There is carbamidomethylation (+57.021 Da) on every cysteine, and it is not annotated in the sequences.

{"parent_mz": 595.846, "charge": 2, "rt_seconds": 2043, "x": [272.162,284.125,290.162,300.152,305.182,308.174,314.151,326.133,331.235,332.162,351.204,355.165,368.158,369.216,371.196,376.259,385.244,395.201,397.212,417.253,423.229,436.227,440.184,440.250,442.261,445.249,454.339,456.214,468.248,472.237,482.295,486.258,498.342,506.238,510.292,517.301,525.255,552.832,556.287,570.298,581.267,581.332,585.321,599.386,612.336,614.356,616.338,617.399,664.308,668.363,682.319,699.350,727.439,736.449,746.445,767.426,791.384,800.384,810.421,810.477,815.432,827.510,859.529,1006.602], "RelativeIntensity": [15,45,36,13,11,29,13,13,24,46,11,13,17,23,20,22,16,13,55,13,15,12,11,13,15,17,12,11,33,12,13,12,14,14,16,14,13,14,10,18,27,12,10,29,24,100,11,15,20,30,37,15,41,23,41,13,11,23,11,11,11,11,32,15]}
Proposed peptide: SPFLEQLTKK
Est. probability: 99%
Modified residues: none
Chemical formula: C55H91N13O16
Monoisotopic mass: 1189.6707 Da
Bond coverage: 5 of 9
Species: Hordeum vulgare
Residues whose order the peaks leave open: S1-P2, Q6-L7, T8-K10
Annotated peaks:
314.151	b(3)-H2O
332.162	b(3)
376.259	y(3)
417.253	a(4)
445.249	b(4)
556.287	b(5)-H2O
599.386	y(5)-H2O
617.399	y(5)
746.445	y(6)
815.432	b(7)
859.529	y(7)
1006.602	y(8)

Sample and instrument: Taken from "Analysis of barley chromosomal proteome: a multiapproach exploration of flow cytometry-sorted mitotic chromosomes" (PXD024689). The biological source of the sample is Hordeum vulgare. Enzymatic digestion was performed using trypsin. Mass spectrometer: maXis.